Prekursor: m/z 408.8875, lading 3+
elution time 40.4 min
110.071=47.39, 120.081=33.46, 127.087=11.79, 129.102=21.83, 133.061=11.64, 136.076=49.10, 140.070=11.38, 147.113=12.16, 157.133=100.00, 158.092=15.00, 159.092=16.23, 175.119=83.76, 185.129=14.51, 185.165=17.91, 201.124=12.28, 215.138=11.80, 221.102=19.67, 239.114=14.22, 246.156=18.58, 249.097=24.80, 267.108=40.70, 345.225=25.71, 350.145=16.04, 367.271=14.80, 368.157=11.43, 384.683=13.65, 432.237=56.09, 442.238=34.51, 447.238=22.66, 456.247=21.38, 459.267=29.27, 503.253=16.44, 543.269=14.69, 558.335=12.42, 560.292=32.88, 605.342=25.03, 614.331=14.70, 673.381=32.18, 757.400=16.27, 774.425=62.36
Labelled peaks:
175.119  y1 +R
246.156  y2 +A
432.237  y3 +W
560.292  y4 +Q
673.381  y5 +L
774.425  y6 +T
456.247  y7 2+ +H
185.129  b2 +AI
158.092  y1-NH3
543.269  y4-NH3
757.400  y6-NH3
447.238  y7-H2O 2+
157.133  a2
215.138  int TL
221.102  int HT-H2O
239.114  int HT
249.097  int EH-H2O
267.108  int EH
350.145  int EHT-H2O
368.157  int EHT
110.071  imm. H
159.092  imm. W
Peptide: AIEHTLQWAR, 0.99
Modifications: none | Calculated mass: 1223.6411 Da | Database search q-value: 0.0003

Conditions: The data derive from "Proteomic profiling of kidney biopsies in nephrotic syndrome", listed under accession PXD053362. The biological material was derived from Homo sapiens. Conditions of this sample: material: laser-microdissected kidney biopsy tissue (FFPE); clinical group: idiopathic nephrotic syndrome. Proteins were cut into peptides with trypsin. Tandem mass spectra were obtained on Orbitrap Exploris 480 by means of HCD fragmentation.